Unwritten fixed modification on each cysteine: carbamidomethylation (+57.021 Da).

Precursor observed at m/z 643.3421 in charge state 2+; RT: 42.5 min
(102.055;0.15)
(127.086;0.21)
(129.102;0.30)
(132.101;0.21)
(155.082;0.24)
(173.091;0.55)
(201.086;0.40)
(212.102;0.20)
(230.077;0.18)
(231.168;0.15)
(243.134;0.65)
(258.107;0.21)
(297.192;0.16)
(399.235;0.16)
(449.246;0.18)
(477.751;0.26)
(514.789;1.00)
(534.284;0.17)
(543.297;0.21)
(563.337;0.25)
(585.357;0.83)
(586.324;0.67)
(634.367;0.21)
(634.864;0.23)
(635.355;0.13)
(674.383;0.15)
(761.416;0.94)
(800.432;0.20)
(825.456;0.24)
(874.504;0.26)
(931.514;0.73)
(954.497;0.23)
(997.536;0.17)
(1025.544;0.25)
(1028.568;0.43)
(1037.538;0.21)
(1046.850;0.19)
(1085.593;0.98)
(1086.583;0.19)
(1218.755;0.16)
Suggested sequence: AEGPGLSRTGVEL
Posterior probability: 99%
Elemental formula: C54H92N16O20 | Mass error: +1.8 ppm | Matched intensity: 60% | Backbone bonds with an ion: 8 of 12 | Protein's organism: Homo sapiens | Measured neutral mass: 1284.670 Da | Order taken from the database: A1-E2, R8-V11
Peak identities:
(102.055;0.15) Imm-E
(127.086;0.21) GP-CO internal
(129.102;0.30) n/a
(132.101;0.21) y1
(155.082;0.24) GP internal
(173.091;0.55) a2
(201.086;0.40) b2
(212.102;0.20) GPG internal
(230.077;0.18) n/a
(231.168;0.15) n/a
(243.134;0.65) y2-H2O
(258.107;0.21) b3
(297.192;0.16) n/a
(399.235;0.16) n/a
(449.246;0.18) n/a
(477.751;0.26) n/a
(514.789;1.00) y10^2
(534.284;0.17) n/a
(543.297;0.21) y11^2
(563.337;0.25) n/a
(585.357;0.83) n/a
(586.324;0.67) n/a
(634.367;0.21) n/a
(634.864;0.23) n/a
(635.355;0.13) n/a
(674.383;0.15) y6
(761.416;0.94) y7
(800.432;0.20) n/a
(825.456;0.24) n/a
(874.504;0.26) y8
(931.514;0.73) y9
(954.497;0.23) n/a
(997.536;0.17) a11
(1025.544;0.25) b11
(1028.568;0.43) y10
(1037.538;0.21) n/a
(1046.850;0.19) n/a
(1085.593;0.98) y11
(1086.583;0.19) n/a
(1218.755;0.16) n/a

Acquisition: Sampled organism(s): Homo sapiens. The data were collected using HCD fragmentation.